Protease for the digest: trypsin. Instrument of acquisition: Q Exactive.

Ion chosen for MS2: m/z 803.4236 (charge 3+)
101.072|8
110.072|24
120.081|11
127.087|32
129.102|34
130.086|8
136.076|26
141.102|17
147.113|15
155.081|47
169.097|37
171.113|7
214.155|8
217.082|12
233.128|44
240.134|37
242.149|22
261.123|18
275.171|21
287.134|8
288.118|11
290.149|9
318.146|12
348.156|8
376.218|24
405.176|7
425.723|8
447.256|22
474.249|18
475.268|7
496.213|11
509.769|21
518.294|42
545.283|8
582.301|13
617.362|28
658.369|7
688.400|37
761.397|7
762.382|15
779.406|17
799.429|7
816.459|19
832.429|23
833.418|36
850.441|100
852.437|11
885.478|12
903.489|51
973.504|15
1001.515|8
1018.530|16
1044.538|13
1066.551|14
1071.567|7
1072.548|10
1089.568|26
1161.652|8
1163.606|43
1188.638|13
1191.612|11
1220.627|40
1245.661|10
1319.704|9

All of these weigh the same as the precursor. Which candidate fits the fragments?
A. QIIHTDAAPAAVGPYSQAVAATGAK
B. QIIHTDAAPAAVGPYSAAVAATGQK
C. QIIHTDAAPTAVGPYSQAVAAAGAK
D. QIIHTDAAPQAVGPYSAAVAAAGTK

A, namely QIIHTDAAPAAVGPYSQAVAATGAK.

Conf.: high, 99%
Peak identities: 101.072 -> a1 | 110.072 -> immonium H | 127.087 -> int. GP-CO | 129.102 -> y1-H2O | 130.086 -> y1-NH3 | 136.076 -> immonium Y | 141.102 -> int. AP-CO | 147.113 -> y1 | 155.081 -> int. GP | 169.097 -> int. AP | 171.113 -> int. AV | 214.155 -> a2 | 217.082 -> int. TD | 233.128 -> int. PY-CO | 240.134 -> int. AAP | 242.149 -> b2 | 261.123 -> int. PY | 275.171 -> y3 | 287.134 -> int. SQA | 288.118 -> int. TDA | 318.146 -> int. GPY | 348.156 -> int. PYS | 376.218 -> y4 | 405.176 -> int. GPYS | 425.723 -> b8 2+ | 447.256 -> y5 | 474.249 -> b9 2+ | 475.268 -> b4-NH3 | 509.769 -> b10 2+ | 518.294 -> y6 | 545.283 -> b11 2+ | 582.301 -> y12 2+ | 617.362 -> y7 | 688.400 -> y8 | 761.397 -> b7-H2O | 762.382 -> b7-NH3 | 779.406 -> b7 | 799.429 -> y9-NH3 | 816.459 -> y9 | 832.429 -> b8-H2O | 833.418 -> b8-NH3 | 850.441 -> b8 | 885.478 -> y10-H2O | 903.489 -> y10 | 1001.515 -> b10-NH3 | 1018.530 -> b10 | 1066.551 -> y11 | 1071.567 -> b11-H2O | 1072.548 -> b11-NH3 | 1089.568 -> b11 | 1163.606 -> y12 | 1188.638 -> b12 | 1220.627 -> y13 | 1245.661 -> b13 | 1319.704 -> y14